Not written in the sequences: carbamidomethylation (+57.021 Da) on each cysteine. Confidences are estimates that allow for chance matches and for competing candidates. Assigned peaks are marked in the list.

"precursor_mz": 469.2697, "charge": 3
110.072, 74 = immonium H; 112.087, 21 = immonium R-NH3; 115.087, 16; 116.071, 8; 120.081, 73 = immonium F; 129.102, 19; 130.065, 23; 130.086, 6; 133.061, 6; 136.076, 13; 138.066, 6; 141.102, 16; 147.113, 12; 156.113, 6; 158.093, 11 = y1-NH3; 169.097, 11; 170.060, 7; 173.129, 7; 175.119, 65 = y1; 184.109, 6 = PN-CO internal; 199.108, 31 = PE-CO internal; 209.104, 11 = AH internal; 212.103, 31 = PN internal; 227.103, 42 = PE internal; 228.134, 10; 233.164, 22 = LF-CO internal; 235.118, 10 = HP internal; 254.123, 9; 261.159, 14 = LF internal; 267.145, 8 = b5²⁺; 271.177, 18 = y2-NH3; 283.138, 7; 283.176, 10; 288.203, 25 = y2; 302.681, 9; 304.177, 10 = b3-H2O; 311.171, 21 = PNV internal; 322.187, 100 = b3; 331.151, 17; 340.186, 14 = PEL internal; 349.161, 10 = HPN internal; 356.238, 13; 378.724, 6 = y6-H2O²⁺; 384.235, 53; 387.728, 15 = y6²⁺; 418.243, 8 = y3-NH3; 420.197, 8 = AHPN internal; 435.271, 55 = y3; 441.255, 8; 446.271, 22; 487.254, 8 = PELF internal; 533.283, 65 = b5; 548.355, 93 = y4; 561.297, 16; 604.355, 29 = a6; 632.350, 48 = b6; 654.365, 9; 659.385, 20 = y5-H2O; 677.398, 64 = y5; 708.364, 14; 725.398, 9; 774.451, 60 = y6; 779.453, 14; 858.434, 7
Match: IAHPNVPELFIR, very high
Modified residues: none | Chemical formula: C66H104N18O16 | Explained intensity: 74% | Protein's organism: Neurospora crassa | Observed mass: 1404.787 Da

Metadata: The material is from Neurospora crassa. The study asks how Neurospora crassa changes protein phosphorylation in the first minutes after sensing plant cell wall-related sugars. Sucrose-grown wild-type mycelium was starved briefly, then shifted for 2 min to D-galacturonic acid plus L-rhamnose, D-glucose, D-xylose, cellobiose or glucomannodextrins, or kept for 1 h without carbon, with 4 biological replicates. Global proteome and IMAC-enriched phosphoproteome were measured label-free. The sample: strain: FGSC 2489; genotype: wild type; medium: Vogel's salts, pre-grown on 2% sucrose; treatment: glucomannodextrins; dose: 2 mM; time: 2 minute. The protein sample was treated with trypsin for digestion. Acquisition was done on Q Exactive.